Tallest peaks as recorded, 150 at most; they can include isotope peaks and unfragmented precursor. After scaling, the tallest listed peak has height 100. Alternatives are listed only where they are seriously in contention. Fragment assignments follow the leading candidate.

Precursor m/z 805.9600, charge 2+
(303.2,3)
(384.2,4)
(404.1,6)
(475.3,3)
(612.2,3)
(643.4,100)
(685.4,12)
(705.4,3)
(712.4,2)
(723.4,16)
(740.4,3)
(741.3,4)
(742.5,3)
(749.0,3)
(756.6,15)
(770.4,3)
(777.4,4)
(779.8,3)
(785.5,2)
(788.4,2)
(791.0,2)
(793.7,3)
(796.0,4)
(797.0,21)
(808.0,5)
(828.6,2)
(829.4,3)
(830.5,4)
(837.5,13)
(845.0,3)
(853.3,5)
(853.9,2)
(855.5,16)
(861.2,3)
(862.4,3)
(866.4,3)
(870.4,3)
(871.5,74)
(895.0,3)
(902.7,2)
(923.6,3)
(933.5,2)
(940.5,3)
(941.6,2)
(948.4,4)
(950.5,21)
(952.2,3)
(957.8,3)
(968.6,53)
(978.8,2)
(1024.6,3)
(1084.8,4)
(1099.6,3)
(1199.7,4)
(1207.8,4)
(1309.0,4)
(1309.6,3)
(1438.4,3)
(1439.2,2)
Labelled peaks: 303.2: y(2) +KR, 475.3: y(4) +AT, 643.4: y(6) +PA, 756.6: y(7) +I, 871.5: y(8) +D, 1084.8: y(10) +NV, 1199.7: y(11) +D, 685.4: y(13)²⁺ +GL, 740.4: b(8), 855.5: b(9) +D, 968.6: b(10) +I, 1207.8: b(13) +PAA, 723.4: b(8)-NH3, 837.5: b(9)-H2O, 950.5: b(10)-H2O, 384.2: a(5), 797.0: parent-H2O²⁺
Call: AGIGLDNVDIPAATKR, 99%
Monoisotopic mass: 1609.8788 Da | Intensity explained: 74% | Observed mass: 1609.905 Da | Residues whose order the peaks leave open: A1-I3, G4-L5, N7-V8, P11-A12, K15-R16

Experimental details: The sample analysed here came from Desulfosarcina variabilis str. Montpellier. Recorded for this sample: strain: 3be13; material: cell pellet. The digestion used trypsin. Recorded on Bruker Daltonics amaZon series. Fragment m/z values are accurate only to about 0.5.